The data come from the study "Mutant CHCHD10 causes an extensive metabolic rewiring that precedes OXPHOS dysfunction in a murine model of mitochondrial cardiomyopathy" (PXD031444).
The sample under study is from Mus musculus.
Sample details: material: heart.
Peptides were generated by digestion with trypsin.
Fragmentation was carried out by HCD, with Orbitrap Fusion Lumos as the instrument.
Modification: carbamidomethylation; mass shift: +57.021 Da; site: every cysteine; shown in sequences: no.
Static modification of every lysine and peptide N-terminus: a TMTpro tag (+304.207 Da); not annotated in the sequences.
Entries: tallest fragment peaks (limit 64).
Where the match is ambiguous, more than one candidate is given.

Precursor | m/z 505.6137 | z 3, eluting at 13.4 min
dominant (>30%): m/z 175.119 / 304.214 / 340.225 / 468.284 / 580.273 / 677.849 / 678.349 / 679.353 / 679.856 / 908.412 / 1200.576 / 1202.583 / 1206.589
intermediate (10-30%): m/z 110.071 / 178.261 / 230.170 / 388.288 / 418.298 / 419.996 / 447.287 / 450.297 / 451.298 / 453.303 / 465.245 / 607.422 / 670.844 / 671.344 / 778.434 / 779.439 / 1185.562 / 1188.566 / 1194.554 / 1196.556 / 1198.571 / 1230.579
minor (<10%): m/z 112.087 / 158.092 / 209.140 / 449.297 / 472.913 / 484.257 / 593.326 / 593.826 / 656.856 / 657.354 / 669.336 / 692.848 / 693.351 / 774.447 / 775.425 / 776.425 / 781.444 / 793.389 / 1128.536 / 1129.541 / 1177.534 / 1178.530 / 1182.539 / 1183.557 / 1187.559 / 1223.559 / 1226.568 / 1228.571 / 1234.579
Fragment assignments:
y1 175.119
y2 607.422
y2²⁺ 304.214
y5²⁺ 468.284
b1 465.245
b2 580.273
b4 793.389
b5 908.412
y1-NH3 158.092
Imm-R-NH3 112.087
Peptide call: CDVNDKR
Assignment confidence: firm
Lower-ranked matches: -
Formula: C50[13C]14H109N15[15N]4O20S
Theoretical neutral mass: 1513.8168 Da
Explained intensity: 28%
Cleavages seen: 5 of 6
Taxon: Mus musculus
Stretches of unproven order: V3-N4